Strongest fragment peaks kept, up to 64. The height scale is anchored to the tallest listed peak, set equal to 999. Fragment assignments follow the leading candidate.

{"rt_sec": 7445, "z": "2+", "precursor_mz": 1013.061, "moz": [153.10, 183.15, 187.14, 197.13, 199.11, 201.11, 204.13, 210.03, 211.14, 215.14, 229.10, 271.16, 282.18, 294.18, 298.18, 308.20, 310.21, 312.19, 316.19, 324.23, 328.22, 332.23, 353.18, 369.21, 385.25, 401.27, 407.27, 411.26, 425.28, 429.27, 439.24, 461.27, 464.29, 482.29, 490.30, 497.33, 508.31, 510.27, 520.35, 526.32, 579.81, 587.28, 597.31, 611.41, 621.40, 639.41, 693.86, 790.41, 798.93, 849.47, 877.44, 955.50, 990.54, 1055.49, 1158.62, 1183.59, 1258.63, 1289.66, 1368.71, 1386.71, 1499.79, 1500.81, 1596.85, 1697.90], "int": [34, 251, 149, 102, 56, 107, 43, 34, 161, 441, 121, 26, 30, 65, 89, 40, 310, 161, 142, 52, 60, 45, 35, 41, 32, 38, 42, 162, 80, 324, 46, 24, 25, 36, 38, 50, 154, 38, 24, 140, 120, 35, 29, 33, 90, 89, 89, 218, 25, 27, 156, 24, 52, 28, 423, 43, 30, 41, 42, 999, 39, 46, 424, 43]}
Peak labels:
ion	m/z
y2	204.13
y3	332.23
y4	461.27
y7	790.41
y8	877.44
y9	990.54
y11	1158.62
y11²⁺	579.81
y12	1289.66
y13	1386.71
y13²⁺	693.86
y14	1499.79
y15	1596.85
y15²⁺	798.93
y16	1697.90
b2	215.14
b3	328.22
b4	429.27
b5	526.32
b6	639.41
y13-H2O	1368.71
b2-H2O	197.13
b3-H2O	310.21
b4-H2O	411.26
b5-H2O	508.31
b6-H2O	621.40
a2	187.14
a4	401.27
a6	611.41
internal-PI-CO	183.15
internal-TP	199.11
internal-PM-CO	201.11
internal-PI	211.14
internal-PM	229.10
internal-PAL	282.18
internal-ITP-H2O	294.18
internal-LSP	298.18
internal-PIP	308.20
internal-ITP	312.19
internal-TIT	316.19
internal-PALS	369.21
internal-ITPI	425.28
internal-PIPM	439.24
internal-PMPAL	510.27
internal-PTMEK	587.28
internal-PMPALS	597.31
Potential peptides: {"LTITPIPMPALSPTMEKGK": "almost certain"}
PTMs: none | Chemical formula: C91H157N21O26S2 | Explained intensity: 91% | Cleavage: one end was not made by the enzyme | Order not fixed by the main ion series: L1-T2, P9-A10, P13-M15, G18-K19

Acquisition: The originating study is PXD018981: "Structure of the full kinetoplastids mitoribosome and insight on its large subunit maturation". Organisms in this study: Leishmania tarentolae and Trypanosoma cruzi cruzi. Digestion was done with trypsin. Spectra from Q Exactive.